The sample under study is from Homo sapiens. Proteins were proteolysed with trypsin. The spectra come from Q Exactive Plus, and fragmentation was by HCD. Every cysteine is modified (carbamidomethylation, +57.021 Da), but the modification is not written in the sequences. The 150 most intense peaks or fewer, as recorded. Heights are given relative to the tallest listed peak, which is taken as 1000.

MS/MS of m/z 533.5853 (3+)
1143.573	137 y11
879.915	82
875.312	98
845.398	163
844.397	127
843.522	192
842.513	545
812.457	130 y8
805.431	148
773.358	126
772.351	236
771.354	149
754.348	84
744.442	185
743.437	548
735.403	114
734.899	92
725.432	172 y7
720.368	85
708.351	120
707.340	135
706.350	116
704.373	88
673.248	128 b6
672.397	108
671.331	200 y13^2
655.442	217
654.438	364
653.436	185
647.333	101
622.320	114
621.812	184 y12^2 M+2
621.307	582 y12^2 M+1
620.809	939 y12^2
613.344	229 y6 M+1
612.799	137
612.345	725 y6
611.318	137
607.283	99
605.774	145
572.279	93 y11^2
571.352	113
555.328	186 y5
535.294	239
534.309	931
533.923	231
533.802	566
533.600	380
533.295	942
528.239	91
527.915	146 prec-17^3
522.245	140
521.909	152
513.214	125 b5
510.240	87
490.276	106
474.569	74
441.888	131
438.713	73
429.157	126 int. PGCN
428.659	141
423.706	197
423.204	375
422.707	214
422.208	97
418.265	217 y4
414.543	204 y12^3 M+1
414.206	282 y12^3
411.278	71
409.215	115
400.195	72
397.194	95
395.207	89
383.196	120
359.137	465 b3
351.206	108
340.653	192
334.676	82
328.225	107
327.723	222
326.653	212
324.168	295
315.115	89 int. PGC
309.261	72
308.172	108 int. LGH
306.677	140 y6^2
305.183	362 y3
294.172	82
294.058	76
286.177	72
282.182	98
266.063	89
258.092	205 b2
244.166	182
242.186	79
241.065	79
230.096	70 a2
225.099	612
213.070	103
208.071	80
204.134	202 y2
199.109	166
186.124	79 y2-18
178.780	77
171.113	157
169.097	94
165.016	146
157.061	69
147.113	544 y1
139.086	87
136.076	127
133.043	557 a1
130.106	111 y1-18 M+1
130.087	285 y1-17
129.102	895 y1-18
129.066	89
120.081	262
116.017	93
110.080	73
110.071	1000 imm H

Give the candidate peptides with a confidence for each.
CPTPGCNSLGHLTGK
Certainty: 99%
Close rivals: nothing close